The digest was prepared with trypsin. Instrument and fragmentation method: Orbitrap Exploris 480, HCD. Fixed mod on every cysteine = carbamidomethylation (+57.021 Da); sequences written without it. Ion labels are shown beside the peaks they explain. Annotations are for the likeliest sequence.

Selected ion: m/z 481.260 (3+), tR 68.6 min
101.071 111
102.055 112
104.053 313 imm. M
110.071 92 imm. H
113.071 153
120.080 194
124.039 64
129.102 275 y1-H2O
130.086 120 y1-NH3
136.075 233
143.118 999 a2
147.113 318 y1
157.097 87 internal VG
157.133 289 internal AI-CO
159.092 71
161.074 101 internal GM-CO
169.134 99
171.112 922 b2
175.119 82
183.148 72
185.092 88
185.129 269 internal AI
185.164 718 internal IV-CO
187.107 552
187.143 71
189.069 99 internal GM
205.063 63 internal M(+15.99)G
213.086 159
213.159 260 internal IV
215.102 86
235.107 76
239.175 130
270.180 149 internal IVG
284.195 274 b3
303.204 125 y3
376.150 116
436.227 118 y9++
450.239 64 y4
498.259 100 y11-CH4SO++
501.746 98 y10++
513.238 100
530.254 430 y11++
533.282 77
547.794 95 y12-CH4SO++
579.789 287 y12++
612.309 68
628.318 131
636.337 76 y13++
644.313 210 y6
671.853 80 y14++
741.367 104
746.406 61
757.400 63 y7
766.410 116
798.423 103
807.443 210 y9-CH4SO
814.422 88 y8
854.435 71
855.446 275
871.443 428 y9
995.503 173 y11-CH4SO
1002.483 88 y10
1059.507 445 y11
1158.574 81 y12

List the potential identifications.
VAIVGMGGLGHM(+15.99)GVK
Est. probability: 99%